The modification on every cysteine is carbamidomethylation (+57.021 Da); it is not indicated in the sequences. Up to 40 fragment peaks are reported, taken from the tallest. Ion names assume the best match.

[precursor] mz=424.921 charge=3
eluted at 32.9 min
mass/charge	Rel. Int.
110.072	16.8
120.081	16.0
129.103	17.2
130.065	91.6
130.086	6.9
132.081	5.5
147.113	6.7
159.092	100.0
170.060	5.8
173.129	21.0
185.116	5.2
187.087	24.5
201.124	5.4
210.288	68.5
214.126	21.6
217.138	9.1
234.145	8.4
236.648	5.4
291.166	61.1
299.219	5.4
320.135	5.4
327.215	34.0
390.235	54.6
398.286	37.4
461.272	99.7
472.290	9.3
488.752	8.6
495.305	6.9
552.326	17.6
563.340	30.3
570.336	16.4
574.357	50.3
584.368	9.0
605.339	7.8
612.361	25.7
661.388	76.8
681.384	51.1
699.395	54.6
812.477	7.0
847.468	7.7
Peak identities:
- y1, 147.113
- y2, 234.145
- y3, 291.166
- y4, 390.235
- y5, 461.272
- y6, 574.357
- y7, 661.388
- y8, 847.468
- b3, 327.215
- b5, 612.361
- b6, 699.395
- b7, 812.477
- y1-H2O, 129.103
- y1-NH3, 130.086
- b6-H2O, 681.384
- a3, 299.219
- a5, 584.368
- internal SL-CO, 173.129
- internal SL, 201.124
- immonium W, 159.092
Best match: RAVVWSLAVGSK (prob. 99%)
Modifications: none
Elemental formula: C58H97N17O15
Calculated monoisotopic mass: 1271.7350 Da
Organism: Homo sapiens

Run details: This one is from Homo sapiens. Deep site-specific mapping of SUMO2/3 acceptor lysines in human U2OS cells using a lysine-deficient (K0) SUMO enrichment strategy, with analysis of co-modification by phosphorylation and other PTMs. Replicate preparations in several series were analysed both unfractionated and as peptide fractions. Sample details: strain: U2OS; material: cells; method: Q Exactive HF; fraction: F6. The peptides come from proteins digested with trypsin. Peptides were fragmented with HCD.